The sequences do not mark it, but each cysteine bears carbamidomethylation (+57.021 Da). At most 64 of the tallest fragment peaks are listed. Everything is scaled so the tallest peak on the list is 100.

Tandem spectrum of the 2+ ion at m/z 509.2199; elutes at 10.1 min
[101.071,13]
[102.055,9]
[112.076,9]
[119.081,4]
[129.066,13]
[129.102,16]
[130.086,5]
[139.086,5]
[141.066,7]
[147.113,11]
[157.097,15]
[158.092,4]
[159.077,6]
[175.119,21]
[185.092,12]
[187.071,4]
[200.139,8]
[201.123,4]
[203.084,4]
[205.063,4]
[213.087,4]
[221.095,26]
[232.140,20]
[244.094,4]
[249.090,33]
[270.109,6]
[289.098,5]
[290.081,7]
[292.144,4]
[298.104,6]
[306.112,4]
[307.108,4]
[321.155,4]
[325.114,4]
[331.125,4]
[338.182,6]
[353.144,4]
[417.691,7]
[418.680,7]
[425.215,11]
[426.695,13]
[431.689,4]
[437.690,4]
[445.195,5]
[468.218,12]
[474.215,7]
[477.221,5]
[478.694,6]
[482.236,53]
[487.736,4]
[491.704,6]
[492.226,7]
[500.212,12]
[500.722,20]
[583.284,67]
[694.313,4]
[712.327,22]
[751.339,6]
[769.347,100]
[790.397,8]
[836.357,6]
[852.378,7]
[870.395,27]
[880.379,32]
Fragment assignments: 175.119 (y1); 338.182 (y2); 425.215 (y3); 482.236 (y4); 583.284 (y5); 292.144 (y5 2+); 712.327 (y6); 769.347 (y7); 870.395 (y8); 249.090 (b2); 306.112 (b3); 158.092 (y1-NH3); 321.155 (y2-NH3); 694.313 (y6-H2O); 751.339 (y7-H2O); 852.378 (y8-H2O); 426.695 (y8-H2O 2+); 185.092 (b2-CH4SO); 221.095 (a2); 477.221 (prec-CH4SO 2+); 500.212 (prec-H2O 2+); 141.066 (int TG-H2O); 159.077 (int TG); 187.071 (int GE); 102.055 (imm E)
Possible identities:
1) M[Oxidation]TGETGSYR - 0.99
Modified residues: oxidation on M1
Elemental formula: C40H64N12O17S
Precursor mass error: +1.9 ppm
Explained intensity: 60%
From protein: non-specific serine/threonine protein kinase (AXG93_2752s1760, A0A176VUW8)
Position in protein: 332-340
Protein's organism: Marchantia polymorpha
Order taken from the database: none

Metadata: Sample: Marchantia polymorpha. Digestion: trypsin. Precursors were fragmented using HCD; instrument: Q Exactive Plus.